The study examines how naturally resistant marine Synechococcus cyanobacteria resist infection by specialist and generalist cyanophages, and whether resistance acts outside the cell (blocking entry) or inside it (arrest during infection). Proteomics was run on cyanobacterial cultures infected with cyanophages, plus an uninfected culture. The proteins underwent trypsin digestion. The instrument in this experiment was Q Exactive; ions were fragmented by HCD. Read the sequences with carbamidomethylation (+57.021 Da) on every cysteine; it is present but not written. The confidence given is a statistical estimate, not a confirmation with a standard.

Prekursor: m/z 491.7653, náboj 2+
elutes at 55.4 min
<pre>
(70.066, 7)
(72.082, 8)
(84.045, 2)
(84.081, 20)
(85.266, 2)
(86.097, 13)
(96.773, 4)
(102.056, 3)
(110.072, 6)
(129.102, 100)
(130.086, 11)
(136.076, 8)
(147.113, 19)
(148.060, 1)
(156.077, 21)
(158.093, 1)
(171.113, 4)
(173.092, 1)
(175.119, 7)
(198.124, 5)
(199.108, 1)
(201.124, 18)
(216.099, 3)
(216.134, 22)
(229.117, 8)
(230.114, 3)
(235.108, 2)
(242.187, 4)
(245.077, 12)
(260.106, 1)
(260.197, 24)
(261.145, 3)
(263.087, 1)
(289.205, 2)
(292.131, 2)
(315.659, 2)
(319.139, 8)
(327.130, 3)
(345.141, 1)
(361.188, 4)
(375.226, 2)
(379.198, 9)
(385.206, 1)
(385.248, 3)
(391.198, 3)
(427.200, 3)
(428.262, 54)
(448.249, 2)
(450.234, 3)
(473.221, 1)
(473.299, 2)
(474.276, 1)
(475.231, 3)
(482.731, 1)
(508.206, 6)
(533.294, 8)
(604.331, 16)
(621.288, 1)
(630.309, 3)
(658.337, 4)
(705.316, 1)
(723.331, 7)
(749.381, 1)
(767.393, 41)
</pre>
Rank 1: SKYAGTDIK - confident, 99%
Mods: none | Molecular formula: C43H71N11O15 | Theoretical neutral mass: 981.5131 Da | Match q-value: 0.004 | Observed mass: 981.516 Da
Fragment matches:
<pre>
(70.066, 7) unknown
(72.082, 8) unknown
(84.045, 2) unknown
(84.081, 20) imm K-17
(85.266, 2) unknown
(86.097, 13) imm L/I
(96.773, 4) unknown
(102.056, 3) unknown
(110.072, 6) unknown
(129.102, 100) y1-18
(130.086, 11) y1-17
(136.076, 8) imm Y
(147.113, 19) y1
(148.060, 1) unknown
(156.077, 21) unknown
(158.093, 1) unknown
(171.113, 4) unknown
(173.092, 1) unknown
(175.119, 7) unknown
(198.124, 5) b2-18
(199.108, 1) b2-17
(201.124, 18) unknown
(216.099, 3) unknown
(216.134, 22) b2
(229.117, 8) unknown
(230.114, 3) int. AGT
(235.108, 2) unknown
(242.187, 4) y2-18
(245.077, 12) unknown
(260.106, 1) unknown
(260.197, 24) y2
(261.145, 3) unknown
(263.087, 1) unknown
(289.205, 2) unknown
(292.131, 2) int. YAG
(315.659, 2) unknown
(319.139, 8) unknown
(327.130, 3) unknown
(345.141, 1) int. AGTD
(361.188, 4) b3-18
(375.226, 2) y3
(379.198, 9) b3
(385.206, 1) unknown
(385.248, 3) unknown
(391.198, 3) unknown
(427.200, 3) unknown
(428.262, 54) unknown
(448.249, 2) y8^2+
(450.234, 3) b4
(473.221, 1) unknown
(473.299, 2) unknown
(474.276, 1) unknown
(475.231, 3) unknown
(482.731, 1) unknown
(508.206, 6) unknown
(533.294, 8) y5
(604.331, 16) y6
(621.288, 1) unknown
(630.309, 3) unknown
(658.337, 4) unknown
(705.316, 1) b7-18
(723.331, 7) b7
(749.381, 1) y7-18
(767.393, 41) y7
</pre>